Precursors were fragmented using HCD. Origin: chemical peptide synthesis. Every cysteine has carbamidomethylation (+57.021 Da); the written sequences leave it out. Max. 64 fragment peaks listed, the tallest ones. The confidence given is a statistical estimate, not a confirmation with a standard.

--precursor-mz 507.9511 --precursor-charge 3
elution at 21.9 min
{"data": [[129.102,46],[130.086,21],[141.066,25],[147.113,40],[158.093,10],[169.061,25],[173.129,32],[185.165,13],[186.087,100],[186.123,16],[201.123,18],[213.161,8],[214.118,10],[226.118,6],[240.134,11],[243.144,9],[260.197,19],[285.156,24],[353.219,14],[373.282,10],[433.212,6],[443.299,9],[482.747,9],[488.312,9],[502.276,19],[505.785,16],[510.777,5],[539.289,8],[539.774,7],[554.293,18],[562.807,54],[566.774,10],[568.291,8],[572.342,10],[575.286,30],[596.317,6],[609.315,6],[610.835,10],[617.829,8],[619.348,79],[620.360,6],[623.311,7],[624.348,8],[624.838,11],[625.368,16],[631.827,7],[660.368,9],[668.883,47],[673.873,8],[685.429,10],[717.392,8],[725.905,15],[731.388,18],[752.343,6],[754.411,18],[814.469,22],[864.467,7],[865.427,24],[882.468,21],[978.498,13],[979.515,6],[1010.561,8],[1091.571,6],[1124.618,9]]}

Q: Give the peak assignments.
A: 147.113 [y1], 260.197 [y2], 373.282 [y3], 488.312 [y4], 625.368 [y5], 754.411 [y6], 882.468 [y7], 1010.561 [y8], 505.785 [y8²⁺], 562.807 [y9²⁺], 619.348 [y10²⁺], 668.883 [y11²⁺], 725.905 [y12²⁺], 186.087 [b2], 285.156 [b3], 575.286 [b10²⁺], 631.827 [b11²⁺], 129.102 [y1-H2O], 130.086 [y1-NH3], 554.293 [y9-NH3²⁺], 610.835 [y10-NH3²⁺], 660.368 [y11-NH3²⁺], 717.392 [y12-NH3²⁺], 169.061 [b2-NH3], 566.774 [b10-NH3²⁺], 623.311 [b11-NH3²⁺], 158.093 [a2], 502.276 [prec-NH3³⁺], 185.165 [internal-VI-CO], 186.123 [internal-NV-CO], 213.161 [internal-VI], 214.118 [internal-NV], 243.144 [internal-NK]

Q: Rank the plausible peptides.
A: ANVINKQEHDIIK
Estimated probability: 99%